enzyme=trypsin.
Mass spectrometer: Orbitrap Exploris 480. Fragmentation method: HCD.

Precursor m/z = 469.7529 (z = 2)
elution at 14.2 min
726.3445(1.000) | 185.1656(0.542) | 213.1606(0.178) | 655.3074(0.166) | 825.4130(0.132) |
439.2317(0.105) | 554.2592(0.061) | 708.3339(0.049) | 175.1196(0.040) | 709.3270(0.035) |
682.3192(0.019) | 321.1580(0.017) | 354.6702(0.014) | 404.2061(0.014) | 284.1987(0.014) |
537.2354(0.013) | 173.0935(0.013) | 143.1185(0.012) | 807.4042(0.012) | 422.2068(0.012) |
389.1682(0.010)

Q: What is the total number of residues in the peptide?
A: The peptide is 8 residues long.

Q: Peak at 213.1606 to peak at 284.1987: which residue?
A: The gap is 71.0381, which matches alanine (A), residue mass 71.0371.

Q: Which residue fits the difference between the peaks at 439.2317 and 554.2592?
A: The match is aspartate (D): gap 115.0275, residue mass 115.0269.

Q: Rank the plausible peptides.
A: LVATDTYR (confidence 0.99)

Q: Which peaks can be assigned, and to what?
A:
175.1196 y1
439.2317 y3
554.2592 y4
655.3074 y5
726.3445 y6
825.4130 y7
213.1606 b2
284.1987 b3
321.1580 y2-NH3
422.2068 y3-NH3
537.2354 y4-NH3
708.3339 y6-H2O
354.6702 y6-H2O^2
807.4042 y7-H2O
404.2061 y7-H2O^2
185.1656 a2
173.0935 internal-AT
389.1682 internal-ATDT

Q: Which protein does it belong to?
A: Beta sliding clamp (SAMN02745219_00792, A0A1M6D1A6, Desulfofundulus thermosubterraneus), residues 169 to 176.

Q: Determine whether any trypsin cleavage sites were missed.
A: Count: 0.